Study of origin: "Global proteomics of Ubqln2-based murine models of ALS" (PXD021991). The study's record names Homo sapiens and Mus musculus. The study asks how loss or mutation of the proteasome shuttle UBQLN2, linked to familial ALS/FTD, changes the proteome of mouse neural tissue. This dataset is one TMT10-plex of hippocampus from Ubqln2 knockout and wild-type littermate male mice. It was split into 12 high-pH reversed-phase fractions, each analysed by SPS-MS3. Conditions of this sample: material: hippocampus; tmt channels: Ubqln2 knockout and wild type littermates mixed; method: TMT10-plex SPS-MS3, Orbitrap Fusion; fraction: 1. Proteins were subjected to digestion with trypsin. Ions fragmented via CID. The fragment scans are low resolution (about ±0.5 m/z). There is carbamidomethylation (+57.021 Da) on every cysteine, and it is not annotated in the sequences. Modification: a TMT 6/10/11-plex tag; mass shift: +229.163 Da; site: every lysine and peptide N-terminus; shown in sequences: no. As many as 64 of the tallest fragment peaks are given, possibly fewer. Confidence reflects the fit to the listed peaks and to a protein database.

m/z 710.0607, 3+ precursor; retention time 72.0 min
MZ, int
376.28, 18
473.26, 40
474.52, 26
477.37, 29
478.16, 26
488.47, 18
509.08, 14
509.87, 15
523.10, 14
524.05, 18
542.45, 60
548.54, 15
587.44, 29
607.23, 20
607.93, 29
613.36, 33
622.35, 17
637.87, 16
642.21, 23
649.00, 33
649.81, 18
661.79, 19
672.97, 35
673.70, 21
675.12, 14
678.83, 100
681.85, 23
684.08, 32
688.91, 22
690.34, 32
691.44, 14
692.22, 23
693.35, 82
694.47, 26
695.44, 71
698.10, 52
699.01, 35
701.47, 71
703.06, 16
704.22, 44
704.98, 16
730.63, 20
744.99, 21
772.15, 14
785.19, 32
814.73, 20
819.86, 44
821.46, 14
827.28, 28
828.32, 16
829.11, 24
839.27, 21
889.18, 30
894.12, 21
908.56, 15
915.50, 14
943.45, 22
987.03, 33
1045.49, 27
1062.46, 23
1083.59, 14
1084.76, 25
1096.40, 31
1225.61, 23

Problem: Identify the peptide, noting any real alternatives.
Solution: MITEFGHPATINNPK
ID confidence: 99%

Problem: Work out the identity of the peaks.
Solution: 376.28 y1; 473.26 y2; 587.44 y3; 701.47 y4; 814.73 y5; 915.50 y6; 1083.59 y8; 542.45 y8^2+; 474.52 b2; 908.56 b6; 1045.49 b7; 607.23 b9^2+; 649.00 b10-H2O^2+

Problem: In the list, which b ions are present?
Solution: b2, b6, b7 and b9.

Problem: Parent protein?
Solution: WD repeat-containing protein WRAP73 (Wrap73, Q9JM98, Mus musculus), residues 257 to 271.

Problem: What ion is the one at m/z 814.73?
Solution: The ion y5 accounts for m/z 814.73: the last 5 residues (INNPK), charge 1+.

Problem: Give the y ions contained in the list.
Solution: y1, y2, y3, y4, y5, y6 and y8.